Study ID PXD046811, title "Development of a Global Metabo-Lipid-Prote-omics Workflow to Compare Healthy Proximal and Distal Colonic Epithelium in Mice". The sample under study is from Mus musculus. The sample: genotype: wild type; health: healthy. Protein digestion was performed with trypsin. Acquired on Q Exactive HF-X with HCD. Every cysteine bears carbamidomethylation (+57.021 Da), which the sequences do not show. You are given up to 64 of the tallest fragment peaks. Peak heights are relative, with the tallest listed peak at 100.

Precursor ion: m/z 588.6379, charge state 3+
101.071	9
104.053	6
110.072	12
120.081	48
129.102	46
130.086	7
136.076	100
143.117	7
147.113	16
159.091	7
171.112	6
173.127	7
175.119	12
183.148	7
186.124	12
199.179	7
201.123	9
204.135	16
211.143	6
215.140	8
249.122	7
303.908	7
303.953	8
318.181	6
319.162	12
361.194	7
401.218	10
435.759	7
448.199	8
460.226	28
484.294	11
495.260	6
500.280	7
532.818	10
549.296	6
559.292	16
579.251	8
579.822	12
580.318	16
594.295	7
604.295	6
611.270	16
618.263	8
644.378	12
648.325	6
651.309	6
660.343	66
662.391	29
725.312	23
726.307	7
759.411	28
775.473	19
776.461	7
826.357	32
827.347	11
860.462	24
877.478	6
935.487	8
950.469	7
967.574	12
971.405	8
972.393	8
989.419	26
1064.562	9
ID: GKYVTLIYTNYEN(+0.98)GK
Match probability: 98%
Competing matches: -
Modifications: deamidation on N13; Elemental formula: C81H122N18O26; Calculated mass: 1762.8778 Da; Share of listed intensity explained: 42%; Bonds covered: 10 of 14; Organism: Mus musculus
Annotation:
147.113  y1
204.135  y2
319.162  y3
448.199  y4
611.270  y5
725.312  y6
826.357  y7
989.419  y8
186.124  b2
662.391  b6
775.473  b7
129.102  y1-18
130.086  y1-17
971.405  y8-18
972.393  y8-17
644.378  b6-18
136.076  imm(Y)